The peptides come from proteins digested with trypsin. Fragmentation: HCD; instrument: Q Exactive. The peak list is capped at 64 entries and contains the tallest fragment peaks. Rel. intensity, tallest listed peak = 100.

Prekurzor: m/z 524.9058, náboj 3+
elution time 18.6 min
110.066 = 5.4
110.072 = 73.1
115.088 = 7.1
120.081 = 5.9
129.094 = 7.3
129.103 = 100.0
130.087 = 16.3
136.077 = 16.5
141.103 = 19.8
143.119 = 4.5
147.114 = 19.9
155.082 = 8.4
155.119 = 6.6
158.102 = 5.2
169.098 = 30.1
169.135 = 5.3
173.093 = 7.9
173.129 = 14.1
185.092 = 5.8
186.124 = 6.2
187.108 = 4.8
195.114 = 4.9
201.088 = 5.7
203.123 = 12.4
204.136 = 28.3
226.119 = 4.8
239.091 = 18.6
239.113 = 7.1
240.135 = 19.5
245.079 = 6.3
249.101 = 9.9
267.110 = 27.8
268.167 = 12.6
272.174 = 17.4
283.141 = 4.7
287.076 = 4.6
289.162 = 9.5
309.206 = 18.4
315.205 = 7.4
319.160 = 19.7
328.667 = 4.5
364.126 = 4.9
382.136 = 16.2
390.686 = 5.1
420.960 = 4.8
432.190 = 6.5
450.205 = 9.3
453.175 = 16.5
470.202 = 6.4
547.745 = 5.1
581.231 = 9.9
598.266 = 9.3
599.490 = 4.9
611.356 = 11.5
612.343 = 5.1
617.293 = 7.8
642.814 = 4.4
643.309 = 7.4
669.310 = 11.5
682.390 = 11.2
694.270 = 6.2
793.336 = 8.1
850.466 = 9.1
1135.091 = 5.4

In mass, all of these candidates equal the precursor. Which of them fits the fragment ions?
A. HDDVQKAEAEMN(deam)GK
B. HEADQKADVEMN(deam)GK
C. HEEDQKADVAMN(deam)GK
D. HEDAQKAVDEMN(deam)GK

D, sequence HEDAQKAVDEMN(deam)GK. The b and y ion matches total 4 for A, 9 for B, 5 for C and 11 for D.

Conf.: 99%
Labelled peaks:
147.114: y1 +K
204.136: y2 +G
319.160: y3 +N(deam)
450.205: y4 +M
694.270: y6 +DE
793.336: y7 +V
267.110: b2 +HE
382.136: b3 +D
453.175: b4 +A
581.231: b5 +Q
390.686: b7^2+ +KA
129.103: y1-H2O
130.087: y1-NH3
186.124: y2-H2O
187.108: y2-NH3
432.190: y4-H2O
249.101: b2-H2O
364.126: b3-H2O
239.113: a2
110.072: H immonium